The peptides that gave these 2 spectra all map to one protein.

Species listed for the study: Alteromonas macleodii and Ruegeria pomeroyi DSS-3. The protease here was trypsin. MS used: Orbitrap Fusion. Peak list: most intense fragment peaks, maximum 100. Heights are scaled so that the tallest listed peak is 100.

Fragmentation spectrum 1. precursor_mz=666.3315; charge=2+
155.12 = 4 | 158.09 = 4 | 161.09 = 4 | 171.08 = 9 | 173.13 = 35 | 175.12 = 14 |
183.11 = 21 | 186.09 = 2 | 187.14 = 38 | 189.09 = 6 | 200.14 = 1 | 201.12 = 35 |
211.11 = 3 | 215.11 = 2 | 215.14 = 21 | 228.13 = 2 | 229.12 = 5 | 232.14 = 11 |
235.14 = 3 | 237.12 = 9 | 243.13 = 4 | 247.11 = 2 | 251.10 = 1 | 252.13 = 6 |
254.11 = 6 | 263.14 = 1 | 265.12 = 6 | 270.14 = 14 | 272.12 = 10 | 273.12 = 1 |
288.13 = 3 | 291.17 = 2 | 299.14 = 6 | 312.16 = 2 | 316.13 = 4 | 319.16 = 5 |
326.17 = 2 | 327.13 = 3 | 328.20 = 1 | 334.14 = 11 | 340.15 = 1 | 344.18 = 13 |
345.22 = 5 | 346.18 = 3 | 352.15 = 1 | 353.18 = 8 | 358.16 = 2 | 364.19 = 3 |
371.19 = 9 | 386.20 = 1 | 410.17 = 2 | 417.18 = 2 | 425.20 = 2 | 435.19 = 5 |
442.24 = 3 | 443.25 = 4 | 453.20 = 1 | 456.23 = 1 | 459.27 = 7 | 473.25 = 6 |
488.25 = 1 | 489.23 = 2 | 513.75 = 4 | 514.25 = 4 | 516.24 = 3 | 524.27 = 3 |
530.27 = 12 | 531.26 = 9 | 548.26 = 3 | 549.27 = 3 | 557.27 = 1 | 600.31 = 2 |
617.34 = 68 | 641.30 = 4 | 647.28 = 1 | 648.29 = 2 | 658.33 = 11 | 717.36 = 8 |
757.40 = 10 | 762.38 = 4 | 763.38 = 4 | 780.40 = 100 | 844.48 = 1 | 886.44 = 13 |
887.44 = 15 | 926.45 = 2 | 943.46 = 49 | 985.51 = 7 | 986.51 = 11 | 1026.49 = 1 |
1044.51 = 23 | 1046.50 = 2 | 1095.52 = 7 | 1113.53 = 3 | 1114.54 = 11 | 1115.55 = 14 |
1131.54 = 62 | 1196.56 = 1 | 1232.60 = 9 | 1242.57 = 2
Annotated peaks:
175.12: y1 +R
232.14: y2 +G
345.22: y3 +L
459.27: y4 +N
617.34: y6 +SA
780.40: y7 +Y
943.46: y8 +Y
1044.51: y9 +T
1131.54: y10 +S
1232.60: y11 +T
201.12: b2 +VT
158.09: y1-NH3
215.11: y2-NH3
328.20: y3-NH3
442.24: y4-NH3
600.31: y6-NH3
762.38: y7-H2O
763.38: y7-NH3
1026.49: y9-H2O
513.75: y9-H2O^2
1113.53: y10-H2O
557.27: y10-H2O^2
183.11: b2-H2O
270.14: b3-H2O
371.19: b4-H2O
173.13: a2
161.09: TS-CO internal
171.08: TS-H2O internal
186.09: AN internal
189.09: TS internal
200.14: NL-CO internal
228.13: NL internal
237.12: TY-CO internal
247.11: TY-H2O internal
251.10: YS internal
265.12: TY internal
273.12: SAN internal
299.14: YY-CO internal
327.13: YY internal
334.14: STY-H2O internal
352.15: STY internal
386.20: SANL internal
453.20: TSTY internal
514.25: y9-H2O^2 isotope
Possible identities:
1. VTSTYYSANLGR	99%
Probable second peptide in the scan: TLEVEVQGPGSGR, 2+, precursor 664.84. Ions: b2 215.14, b3 344.18, b4 443.25, y5 473.25, y7 658.33, y8 757.40, y9 886.44, y10 985.51, y11 1114.54

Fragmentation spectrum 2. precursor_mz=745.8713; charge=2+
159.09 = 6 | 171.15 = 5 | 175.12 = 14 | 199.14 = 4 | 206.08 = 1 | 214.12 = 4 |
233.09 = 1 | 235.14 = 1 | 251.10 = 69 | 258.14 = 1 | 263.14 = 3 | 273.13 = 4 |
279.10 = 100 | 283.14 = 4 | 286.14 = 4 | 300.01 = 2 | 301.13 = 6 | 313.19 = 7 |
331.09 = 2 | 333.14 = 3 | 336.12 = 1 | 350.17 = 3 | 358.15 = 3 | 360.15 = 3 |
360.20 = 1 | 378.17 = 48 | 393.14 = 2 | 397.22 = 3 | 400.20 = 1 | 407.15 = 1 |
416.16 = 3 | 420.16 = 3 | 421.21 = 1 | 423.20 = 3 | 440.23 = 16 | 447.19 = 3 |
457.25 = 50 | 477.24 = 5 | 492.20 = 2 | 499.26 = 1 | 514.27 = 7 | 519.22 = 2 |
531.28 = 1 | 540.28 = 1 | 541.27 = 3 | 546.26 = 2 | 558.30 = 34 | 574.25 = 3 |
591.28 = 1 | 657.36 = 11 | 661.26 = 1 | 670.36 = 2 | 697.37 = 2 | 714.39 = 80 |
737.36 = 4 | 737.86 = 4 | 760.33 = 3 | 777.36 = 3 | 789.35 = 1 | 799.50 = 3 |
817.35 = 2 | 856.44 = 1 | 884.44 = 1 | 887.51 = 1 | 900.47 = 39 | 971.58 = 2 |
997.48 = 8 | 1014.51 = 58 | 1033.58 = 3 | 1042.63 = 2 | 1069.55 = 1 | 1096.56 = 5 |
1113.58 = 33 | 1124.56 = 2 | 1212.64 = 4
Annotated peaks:
175.12: y1 +R
360.20: y3 +GQ
457.25: y4 +P
558.30: y5 +T
657.36: y6 +V
714.39: y7 +G
900.47: y8 +W
1014.51: y9 +N
1113.58: y10 +V
1212.64: y11 +V
279.10: b2 +DY
378.17: b3 +V
477.24: b4 +V
591.28: b5 +N
777.36: b6 +W
440.23: y4-NH3
541.27: y5-NH3
697.37: y7-NH3
997.48: y9-NH3
1096.56: y10-NH3
360.15: b3-H2O
574.25: b5-NH3
760.33: b6-NH3
817.35: b7-NH3
251.10: a2
350.17: a3
737.36: precursor-NH3^2
171.15: VV-CO internal
199.14: VV internal
214.12: VN internal
235.14: YV-CO internal
258.14: GVT internal
263.14: YV internal
273.13: NW-CO internal
283.14: PGQ internal
301.13: NW internal
313.19: VVN internal
358.15: NWG internal
400.20: VNW internal
159.09: imm W
737.86: precursor-NH3^2 isotope
Possible identities:
1. DYVVNWGVTPGQR	99%

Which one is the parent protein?
Sarcosine oxidase, alpha subunit family (SPO2345, Q5LQY7, Ruegeria pomeroyi).

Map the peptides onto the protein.
DYVVNWGVTPGQR (312-324), VTSTYYSANLGR (952-963).

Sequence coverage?
The peptides cover 25 of the 1010 residues, i.e. 2%.